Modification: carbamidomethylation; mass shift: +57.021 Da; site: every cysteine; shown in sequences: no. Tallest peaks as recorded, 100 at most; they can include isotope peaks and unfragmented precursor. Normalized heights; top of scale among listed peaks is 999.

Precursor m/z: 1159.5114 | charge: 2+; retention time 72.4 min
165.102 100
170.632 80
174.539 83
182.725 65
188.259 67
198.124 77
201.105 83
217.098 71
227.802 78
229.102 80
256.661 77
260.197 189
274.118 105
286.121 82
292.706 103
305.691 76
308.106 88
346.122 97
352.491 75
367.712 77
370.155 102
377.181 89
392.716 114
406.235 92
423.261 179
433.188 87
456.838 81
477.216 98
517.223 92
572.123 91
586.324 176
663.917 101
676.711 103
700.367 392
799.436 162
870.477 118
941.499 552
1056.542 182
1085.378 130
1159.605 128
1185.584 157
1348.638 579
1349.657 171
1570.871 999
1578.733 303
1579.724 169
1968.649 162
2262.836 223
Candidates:
1. FCGPMFTEYEDAAVNYYIK | near certain
Modifications: only the fixed ones | Chemical formula: C107H148N22O32S2 | Matched intensity: 51% | Cleavages seen: 12 of 18 | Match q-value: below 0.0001 | From protein: NADH dehydrogenase [ubiquinone] 1 beta subcomplex subunit 10 (G4VK46) | Protein positions: 123-141 | Protein's organism: Schistosoma mansoni | Observed mass: 2317.008 Da | Stretches of unproven order: F1-C2, G3-F6, T7-E8, I18-K19
Ions assigned:
201.105: int. PM-CO
229.102: int. PM
260.197: y2
286.121: int. GPM
308.106: b2
377.181: int. VNY
406.235: y3-NH3
423.261: y3
433.188: int. GPMF
477.216: int. PMFT
586.324: y4
700.367: y5
799.436: y6
870.477: y7
941.499: y8
1056.542: y9
1185.584: y10
1348.638: y11
1578.733: y13
1579.724: y13 M+1

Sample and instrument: Derived from Schistosoma mansoni. enzyme=trypsin.